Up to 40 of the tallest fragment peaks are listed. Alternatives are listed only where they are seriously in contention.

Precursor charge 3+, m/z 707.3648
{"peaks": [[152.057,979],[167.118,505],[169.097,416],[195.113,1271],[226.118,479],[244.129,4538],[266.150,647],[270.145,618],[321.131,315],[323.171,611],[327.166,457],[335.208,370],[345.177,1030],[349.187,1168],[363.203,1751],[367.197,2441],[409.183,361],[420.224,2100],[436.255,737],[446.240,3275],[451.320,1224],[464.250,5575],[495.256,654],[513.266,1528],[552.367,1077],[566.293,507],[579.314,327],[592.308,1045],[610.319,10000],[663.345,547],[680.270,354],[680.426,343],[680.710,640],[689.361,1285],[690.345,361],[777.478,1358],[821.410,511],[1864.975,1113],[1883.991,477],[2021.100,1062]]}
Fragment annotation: no assignments
Peptide matches:
* [TMTpro]-RSYSAGNAS[Phospho]QLELLAR (confidence 35%)
* [TMTpro]-RSY[Phospho]SAGNASQLELLAR (confidence 15%)
* [TMTpro]-RSYS[Phospho]AGNASQLELLAR (confidence 5%)
Neutral mass: 2119.073 Da

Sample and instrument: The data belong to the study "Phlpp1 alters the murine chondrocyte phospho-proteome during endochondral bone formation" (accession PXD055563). The sample was sourced from Mus musculus. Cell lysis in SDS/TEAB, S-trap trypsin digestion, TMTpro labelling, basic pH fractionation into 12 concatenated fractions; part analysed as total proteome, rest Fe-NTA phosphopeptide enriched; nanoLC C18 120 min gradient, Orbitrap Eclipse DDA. Sample details: material: chondrocytes; extract: phosphopeptide enriched (Fe-NTA); fraction: 08. The sample was digested using trypsin.